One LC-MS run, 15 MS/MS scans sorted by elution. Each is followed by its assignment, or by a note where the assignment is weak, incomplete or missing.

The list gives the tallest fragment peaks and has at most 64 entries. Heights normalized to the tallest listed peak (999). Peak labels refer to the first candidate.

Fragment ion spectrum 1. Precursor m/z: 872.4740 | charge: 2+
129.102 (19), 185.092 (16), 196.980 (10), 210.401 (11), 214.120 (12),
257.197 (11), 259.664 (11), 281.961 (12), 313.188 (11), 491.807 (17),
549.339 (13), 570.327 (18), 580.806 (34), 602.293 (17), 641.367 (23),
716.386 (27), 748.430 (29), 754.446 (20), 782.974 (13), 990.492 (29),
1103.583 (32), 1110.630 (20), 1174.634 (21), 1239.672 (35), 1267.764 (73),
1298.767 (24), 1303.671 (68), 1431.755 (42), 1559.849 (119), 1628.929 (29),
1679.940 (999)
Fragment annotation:
602.293	y5
990.492	y8
1103.583	y9
1174.634	y10
1303.671	y11
1431.755	y12
716.386	y12^2
1559.849	y13
185.092	b2
313.188	b3
570.327	b5
641.367	b6
754.446	b7
1298.767	b11
1110.630	y10-CH4SO
1239.672	y11-CH4SO
Match: SPKKEALKM[+15.9949]LRNPTD (secure, 99%)

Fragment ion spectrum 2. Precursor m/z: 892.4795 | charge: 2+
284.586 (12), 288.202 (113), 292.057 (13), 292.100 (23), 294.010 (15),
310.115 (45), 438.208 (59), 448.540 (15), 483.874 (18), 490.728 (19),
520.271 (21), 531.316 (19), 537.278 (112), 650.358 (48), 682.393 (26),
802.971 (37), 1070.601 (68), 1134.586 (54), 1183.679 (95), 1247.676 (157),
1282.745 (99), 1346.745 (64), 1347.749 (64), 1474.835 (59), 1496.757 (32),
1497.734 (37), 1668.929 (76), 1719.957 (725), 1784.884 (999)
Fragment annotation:
288.202	y2
531.316	y4
1134.586	y9
1247.676	y10
1346.745	y11
1474.835	y12
1668.929	y14
310.115	b3
438.208	b4
537.278	b5
650.358	b6
1496.757	b13
1183.679	y10-CH4SO
1282.745	y11-CH4SO
292.100	b3-H2O
1347.749	y11+i
Match: DGHKVIM[+15.9949]SLQQKDLR (secure, 99%)

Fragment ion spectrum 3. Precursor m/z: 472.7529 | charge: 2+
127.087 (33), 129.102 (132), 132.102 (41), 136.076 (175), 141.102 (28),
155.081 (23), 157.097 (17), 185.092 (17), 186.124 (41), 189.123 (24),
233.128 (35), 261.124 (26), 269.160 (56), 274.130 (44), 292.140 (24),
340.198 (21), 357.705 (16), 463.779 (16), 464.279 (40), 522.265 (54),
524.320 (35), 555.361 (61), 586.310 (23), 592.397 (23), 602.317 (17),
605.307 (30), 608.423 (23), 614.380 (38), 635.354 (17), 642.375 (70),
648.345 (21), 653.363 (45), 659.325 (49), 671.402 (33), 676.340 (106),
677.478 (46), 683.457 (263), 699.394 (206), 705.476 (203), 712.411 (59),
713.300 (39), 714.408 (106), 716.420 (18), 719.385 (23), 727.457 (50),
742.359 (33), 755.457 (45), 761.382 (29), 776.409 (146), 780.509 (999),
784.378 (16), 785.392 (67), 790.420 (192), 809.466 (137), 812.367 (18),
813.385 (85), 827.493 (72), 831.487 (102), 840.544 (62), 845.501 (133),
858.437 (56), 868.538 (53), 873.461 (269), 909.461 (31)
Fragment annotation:
132.102	y1
269.160	y2
340.198	y3
524.320	y5
653.363	y6
790.420	y7
155.081	b2
292.140	b3
605.307	b6
676.340	b7
635.354	y6-H2O
274.130	b3-H2O
127.087	a2
648.345	a7
Match: GPHEALAHL (probable, 90%)

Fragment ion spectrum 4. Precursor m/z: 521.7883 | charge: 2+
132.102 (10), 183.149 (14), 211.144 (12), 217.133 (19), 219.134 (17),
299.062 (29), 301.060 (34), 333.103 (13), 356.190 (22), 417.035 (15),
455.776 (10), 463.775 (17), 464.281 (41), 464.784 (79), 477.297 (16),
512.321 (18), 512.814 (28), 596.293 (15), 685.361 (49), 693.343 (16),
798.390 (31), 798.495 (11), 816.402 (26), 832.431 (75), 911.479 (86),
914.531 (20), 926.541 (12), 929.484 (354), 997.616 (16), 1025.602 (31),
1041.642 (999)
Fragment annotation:
132.102	y1
219.134	y2
356.190	y3
685.361	y6
832.431	y7
929.484	y8
211.144	b2
911.479	b8
183.149	a2
Match: IPFSNKHSL (secure, 99%)

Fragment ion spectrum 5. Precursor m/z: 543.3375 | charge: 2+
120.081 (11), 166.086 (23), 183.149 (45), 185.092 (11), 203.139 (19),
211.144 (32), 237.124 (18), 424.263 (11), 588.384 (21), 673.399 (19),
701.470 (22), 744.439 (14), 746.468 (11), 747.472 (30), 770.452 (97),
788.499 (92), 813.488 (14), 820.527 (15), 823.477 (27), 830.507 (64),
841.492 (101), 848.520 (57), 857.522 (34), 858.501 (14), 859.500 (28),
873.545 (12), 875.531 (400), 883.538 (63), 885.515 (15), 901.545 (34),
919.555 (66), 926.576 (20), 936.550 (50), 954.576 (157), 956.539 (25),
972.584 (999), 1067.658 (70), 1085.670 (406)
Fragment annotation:
203.139	y2
588.384	y5
701.470	y6
788.499	y7
875.531	y8
972.584	y9
211.144	b2
883.538	b8
954.576	b9
857.522	y8-H2O
858.501	y8-NH3
183.149	a2
926.576	a9
1085.670	p
185.092	internal-PS
Match: LPSSIRTKAL (secure, 99%)

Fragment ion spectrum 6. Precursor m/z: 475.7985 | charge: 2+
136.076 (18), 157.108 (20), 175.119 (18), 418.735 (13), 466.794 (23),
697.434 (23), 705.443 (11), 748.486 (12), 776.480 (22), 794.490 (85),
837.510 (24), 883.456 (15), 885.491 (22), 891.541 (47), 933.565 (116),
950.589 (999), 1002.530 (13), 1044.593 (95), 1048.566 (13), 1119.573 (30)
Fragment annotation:
175.119	y1
697.434	y7
794.490	y8
705.443	b7
776.480	b8
157.108	y1-H2O
748.486	a8
466.794	p-H2O^2
950.589	p
Match: RPALPGLAR (favoured, 75%); else RVHRRAR (outside chance, 15%)

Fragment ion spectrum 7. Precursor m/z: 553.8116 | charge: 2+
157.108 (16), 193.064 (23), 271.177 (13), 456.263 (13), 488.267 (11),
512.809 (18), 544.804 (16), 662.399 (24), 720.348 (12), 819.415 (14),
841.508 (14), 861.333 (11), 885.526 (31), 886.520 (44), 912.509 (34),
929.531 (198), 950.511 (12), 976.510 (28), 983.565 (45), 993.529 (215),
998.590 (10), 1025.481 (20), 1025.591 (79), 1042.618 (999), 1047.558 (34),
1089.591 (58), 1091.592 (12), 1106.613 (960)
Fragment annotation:
950.511	y8
720.348	b6
819.415	b7
488.267	b8^2
271.177	y2-NH3
886.520	y8-CH4SO
544.804	p-H2O^2
1106.613	p
Match: RPTM[+15.9949]AFVRL (probable, 90%)

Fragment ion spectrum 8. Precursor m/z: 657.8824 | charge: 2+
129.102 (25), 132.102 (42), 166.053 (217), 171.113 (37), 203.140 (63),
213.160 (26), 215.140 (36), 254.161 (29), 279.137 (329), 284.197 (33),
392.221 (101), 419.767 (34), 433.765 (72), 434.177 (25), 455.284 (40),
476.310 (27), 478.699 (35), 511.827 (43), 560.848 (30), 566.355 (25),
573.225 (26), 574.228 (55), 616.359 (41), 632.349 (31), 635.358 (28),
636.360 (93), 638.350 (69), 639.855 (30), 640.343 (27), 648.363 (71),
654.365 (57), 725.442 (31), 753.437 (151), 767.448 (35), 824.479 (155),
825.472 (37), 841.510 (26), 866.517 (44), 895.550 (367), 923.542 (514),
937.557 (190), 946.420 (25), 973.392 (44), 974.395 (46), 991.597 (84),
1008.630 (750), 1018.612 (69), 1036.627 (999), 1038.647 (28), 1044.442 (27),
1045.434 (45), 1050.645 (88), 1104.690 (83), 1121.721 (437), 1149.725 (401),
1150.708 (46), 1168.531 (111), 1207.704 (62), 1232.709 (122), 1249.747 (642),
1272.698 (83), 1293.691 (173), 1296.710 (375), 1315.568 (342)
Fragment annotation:
166.053	y1
279.137	y2
392.221	y3
254.161	b2
654.365	b6
753.437	b7
824.479	b8
923.542	b9
1036.627	b10
215.140	y2-CH4SO
636.360	b6-H2O
1018.612	b10-H2O
566.355	b11-H2O^2
725.442	a7
895.550	a9
1008.630	a10
284.197	internal-AVL
Match: RPNGTKVAVLLM[+15.9949] (secure, 99%)

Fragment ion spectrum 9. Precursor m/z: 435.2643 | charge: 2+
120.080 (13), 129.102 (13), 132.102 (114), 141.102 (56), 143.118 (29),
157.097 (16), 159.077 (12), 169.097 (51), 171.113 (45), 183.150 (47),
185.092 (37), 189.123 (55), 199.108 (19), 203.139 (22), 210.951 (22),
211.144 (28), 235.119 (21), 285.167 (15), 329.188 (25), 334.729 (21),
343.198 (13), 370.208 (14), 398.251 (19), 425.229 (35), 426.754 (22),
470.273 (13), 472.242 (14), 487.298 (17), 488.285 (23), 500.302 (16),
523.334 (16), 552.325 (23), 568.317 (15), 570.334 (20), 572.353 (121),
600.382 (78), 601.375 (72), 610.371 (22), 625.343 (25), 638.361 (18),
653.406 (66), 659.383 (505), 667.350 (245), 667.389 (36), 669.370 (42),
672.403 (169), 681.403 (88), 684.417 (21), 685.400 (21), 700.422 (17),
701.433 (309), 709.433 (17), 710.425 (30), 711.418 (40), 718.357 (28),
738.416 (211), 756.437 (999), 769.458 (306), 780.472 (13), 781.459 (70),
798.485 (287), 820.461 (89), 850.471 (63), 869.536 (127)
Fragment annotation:
132.102	y1
203.139	y2
659.383	y7
756.437	y8
211.144	b2
523.334	b5
610.371	b6
667.389	b7
370.208	y8-NH3^2
183.150	a2
426.754	p-NH3^2
129.102	internal-VG-CO
157.097	internal-VG
Match: IPVGRSGAL (probable, 95%)

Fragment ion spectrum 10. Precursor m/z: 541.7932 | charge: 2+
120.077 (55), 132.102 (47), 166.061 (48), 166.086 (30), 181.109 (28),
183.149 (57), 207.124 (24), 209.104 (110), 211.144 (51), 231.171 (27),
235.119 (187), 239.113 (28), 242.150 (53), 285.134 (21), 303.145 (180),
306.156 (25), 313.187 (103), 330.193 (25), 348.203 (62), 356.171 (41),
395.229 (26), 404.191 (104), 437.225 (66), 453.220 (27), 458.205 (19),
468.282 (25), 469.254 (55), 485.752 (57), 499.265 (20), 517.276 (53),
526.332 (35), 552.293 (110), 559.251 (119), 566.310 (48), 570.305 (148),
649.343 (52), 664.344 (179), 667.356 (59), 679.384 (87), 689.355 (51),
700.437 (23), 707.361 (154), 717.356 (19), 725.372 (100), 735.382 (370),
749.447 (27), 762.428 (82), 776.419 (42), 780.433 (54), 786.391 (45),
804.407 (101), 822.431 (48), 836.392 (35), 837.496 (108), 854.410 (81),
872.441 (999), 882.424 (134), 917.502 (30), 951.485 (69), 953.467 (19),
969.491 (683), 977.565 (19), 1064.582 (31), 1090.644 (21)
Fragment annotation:
166.086	y1
303.145	y2
404.191	y3
517.276	y4
664.344	y5
735.382	y6
872.441	y7
969.491	y8
211.144	b2
348.203	b3
566.310	b5
679.384	b6
780.433	b7
917.502	b8
285.134	y2-H2O
499.265	y4-H2O
951.485	y8-H2O
330.193	b3-H2O
762.428	b7-H2O
183.149	a2
181.109	internal-HA-CO
207.124	internal-PH-CO
209.104	internal-HA
235.119	internal-PH
239.113	internal-TH
306.156	internal-PHA
356.171	internal-HAF
469.254	internal-HAFI
667.356	internal-PHAFIT
Match: IPHAFITHF (secure, 99%)

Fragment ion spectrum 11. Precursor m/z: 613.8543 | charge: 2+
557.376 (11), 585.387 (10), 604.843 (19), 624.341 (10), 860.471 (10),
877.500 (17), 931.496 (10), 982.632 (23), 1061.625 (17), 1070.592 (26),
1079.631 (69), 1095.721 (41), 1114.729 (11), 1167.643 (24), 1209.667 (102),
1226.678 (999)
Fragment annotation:
1070.592	y9
624.341	b5
877.500	b7
1061.625	b9
860.471	b7-NH3
604.843	p-H2O^2
Match: RPQELPRLAF (probable, 90%)

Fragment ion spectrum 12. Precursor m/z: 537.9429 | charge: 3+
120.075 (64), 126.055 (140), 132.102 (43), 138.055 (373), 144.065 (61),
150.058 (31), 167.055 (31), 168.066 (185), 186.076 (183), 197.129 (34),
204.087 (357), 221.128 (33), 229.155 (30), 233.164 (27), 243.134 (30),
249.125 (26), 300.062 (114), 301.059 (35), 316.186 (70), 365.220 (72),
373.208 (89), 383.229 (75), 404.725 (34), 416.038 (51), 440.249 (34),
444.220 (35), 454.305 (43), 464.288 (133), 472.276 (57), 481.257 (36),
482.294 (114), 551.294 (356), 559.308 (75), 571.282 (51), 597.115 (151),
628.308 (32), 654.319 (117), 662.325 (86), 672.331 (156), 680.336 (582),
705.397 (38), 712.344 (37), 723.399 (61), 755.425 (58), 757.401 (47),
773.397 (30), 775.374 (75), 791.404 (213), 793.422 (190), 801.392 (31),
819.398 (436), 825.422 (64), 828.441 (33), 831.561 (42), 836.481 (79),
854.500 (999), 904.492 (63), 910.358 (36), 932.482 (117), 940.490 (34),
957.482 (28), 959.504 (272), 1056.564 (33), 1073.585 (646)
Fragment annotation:
551.294	y5
680.336	y6
793.422	y7
940.490	y8
571.282	b5
672.331	b6
819.398	b7
932.482	b8
662.325	y6-H2O
654.319	b6-H2O
801.392	b7-H2O
791.404	a7
904.492	a8
444.220	internal-EASR
Match: ADREVTFLEASRFA (probable, 90%)

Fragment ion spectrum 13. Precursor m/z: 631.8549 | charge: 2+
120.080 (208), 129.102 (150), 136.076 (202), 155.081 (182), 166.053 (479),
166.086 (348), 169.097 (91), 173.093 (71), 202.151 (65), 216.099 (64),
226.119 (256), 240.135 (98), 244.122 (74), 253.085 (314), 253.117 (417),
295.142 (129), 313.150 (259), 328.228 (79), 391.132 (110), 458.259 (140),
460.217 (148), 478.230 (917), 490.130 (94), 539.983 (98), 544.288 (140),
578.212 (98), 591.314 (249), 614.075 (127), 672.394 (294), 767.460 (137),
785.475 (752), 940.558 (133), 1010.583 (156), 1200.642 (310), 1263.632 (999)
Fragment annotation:
166.086	y1
253.117	y2
478.230	y5
591.314	y6
458.259	b4
672.394	b6
785.475	b7
1010.583	b10
460.217	y5-H2O
240.135	b2-H2O
767.460	b7-H2O
155.081	internal-PG
216.099	internal-GAS
226.119	internal-PGA
313.150	internal-PGAS
120.080	imm. F
Match: KETVTILPGASF (probable, 90%)

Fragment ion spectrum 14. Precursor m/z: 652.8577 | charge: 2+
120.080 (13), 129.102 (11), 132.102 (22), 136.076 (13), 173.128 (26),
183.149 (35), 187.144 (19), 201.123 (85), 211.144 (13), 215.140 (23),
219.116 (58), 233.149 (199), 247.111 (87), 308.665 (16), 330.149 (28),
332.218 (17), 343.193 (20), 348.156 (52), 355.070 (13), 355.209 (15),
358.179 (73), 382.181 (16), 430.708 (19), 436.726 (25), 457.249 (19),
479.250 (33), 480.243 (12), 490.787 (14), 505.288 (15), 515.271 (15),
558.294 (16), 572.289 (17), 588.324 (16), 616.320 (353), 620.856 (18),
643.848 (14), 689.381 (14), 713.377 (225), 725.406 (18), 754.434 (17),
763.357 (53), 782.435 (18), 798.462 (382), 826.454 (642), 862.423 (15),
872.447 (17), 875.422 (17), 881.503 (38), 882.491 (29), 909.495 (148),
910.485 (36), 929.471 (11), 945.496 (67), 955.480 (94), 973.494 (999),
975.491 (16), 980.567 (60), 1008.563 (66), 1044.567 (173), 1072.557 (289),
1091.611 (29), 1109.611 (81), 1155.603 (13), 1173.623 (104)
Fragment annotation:
132.102	y1
233.149	y2
332.218	y3
479.250	y4
689.381	y6
355.209	b3
616.320	b5
308.665	b5^2
713.377	b6
826.454	b7
973.494	b8
1072.557	b9
1173.623	b10
215.140	y2-H2O
909.495	b8-CH4SO
955.480	b8-H2O
1008.563	b9-CH4SO
1109.611	b10-CH4SO
1155.603	b10-H2O
588.324	a5
798.462	a7
945.496	a8
1044.567	a9
620.856	p-CH4SO^2
643.848	p-H2O^2
173.128	internal-VT-CO
183.149	internal-PI-CO
201.123	internal-VT
211.144	internal-PI
219.116	internal-M[+15.9949]V-CO
247.111	internal-M[+15.9949]V
330.149	internal-M[+15.9949]VT-H2O
348.156	internal-M[+15.9949]VT
358.179	internal-PIM[+15.9949]
457.249	internal-PIM[+15.9949]V
515.271	internal-PRFN
558.294	internal-PIM[+15.9949]VT
725.406	internal-PRFNPI
120.080	imm. F
Match: TPRFNPIM[+15.9949]VTL (secure, 99%)

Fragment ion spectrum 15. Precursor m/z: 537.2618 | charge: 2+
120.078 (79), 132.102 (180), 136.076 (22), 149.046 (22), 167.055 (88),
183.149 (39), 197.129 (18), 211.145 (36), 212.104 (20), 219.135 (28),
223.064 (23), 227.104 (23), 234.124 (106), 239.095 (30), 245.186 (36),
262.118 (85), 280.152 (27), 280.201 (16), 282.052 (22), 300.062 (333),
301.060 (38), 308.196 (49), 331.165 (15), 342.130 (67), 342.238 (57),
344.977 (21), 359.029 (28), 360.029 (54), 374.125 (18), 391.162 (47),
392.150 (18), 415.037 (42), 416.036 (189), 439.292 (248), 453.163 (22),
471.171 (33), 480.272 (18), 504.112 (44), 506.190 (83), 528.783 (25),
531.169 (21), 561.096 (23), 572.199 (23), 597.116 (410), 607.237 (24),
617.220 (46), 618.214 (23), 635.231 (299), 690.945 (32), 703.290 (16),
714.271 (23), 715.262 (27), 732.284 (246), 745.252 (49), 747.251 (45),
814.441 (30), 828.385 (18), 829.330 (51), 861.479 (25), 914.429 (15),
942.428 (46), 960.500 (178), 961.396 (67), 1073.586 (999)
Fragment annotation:
132.102	y1
245.186	y2
342.238	y3
439.292	y4
262.118	b2
391.162	b3
506.190	b4
635.231	b5
732.284	b6
829.330	b7
942.428	b8
617.220	b5-H2O
714.271	b6-H2O
715.262	b6-NH3
234.124	a2
607.237	a5
914.429	a8
308.196	internal-PPL
342.130	internal-DEP
471.171	internal-EDEP
Match: NFEDEPPLL (secure, 99%)

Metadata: Organism(s): Homo sapiens. Conditions of this sample: strain: C1R.B*07:02; material: B-lymphoblastoid cells; genotype: transfected with HLA-B*07:02; treatment: uninfected; extract: HLA class I peptides immunopurified with W6/32 antibody; fraction: pool 4. Protease: none. MS instrument: Q Exactive.